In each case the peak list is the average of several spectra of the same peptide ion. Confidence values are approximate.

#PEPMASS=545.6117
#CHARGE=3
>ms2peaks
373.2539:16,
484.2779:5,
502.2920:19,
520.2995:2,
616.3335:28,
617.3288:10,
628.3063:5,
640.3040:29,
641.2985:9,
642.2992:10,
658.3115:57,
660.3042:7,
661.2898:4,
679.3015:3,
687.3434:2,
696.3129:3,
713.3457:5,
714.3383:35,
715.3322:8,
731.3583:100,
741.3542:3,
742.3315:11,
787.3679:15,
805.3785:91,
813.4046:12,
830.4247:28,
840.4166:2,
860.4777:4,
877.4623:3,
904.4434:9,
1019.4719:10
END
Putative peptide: KPEMATFVDNEVVR
Estimated probability: 0.90
Alternative assignments: nothing close
Modifications: none | Elemental formula: C71H115N19O23S | Monoisotopic mass: 1633.8134 Da | Share of listed intensity explained: 89% | Order taken from the database: K1-T6, V12-R14
Interpreted peaks: 373.2539 -> y3 +VVR, 502.2920 -> y4 +E, 616.3335 -> y5 +N, 731.3583 -> y6 +D, 830.4247 -> y7 +V, 658.3115 -> b6, 805.3785 -> b7 +F, 904.4434 -> b8 +V, 1019.4719 -> b9 +D, 484.2779 -> y4-H2O, 713.3457 -> y6-H2O, 714.3383 -> y6-NH3, 813.4046 -> y7-NH3, 640.3040 -> b6-H2O, 787.3679 -> b7-H2O, 617.3288 -> y5+i, 641.2985 -> b6-H2O+i, 715.3322 -> y6-NH3+i

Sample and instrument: Sample from Zea mays. The data were collected using CID fragmentation.